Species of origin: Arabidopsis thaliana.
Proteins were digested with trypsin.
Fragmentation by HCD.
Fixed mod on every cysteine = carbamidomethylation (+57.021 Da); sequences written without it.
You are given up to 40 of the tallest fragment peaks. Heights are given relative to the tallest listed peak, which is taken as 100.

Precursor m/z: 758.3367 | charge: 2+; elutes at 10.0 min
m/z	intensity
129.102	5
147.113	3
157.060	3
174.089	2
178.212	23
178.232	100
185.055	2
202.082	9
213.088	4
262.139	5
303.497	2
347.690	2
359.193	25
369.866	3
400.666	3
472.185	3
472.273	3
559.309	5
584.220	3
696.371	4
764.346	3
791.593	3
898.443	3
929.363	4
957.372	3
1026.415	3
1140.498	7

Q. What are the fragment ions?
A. y1 = 147.113 | y2 = 262.139 | y3 = 359.193 | y4 = 472.273 | y5 = 559.309 | y6 = 696.371 | b2 = 202.082 | b9 = 957.372 | y1-H2O = 129.102 | b2-NH3 = 185.055 | b5-H2O = 472.185 | a2 = 174.089

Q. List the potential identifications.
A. SNSSNQSDHSLPDK
Certainty: secure

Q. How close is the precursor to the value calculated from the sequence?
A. Taking 758.3371 as the calculated m/z, the error equals -0.6 ppm.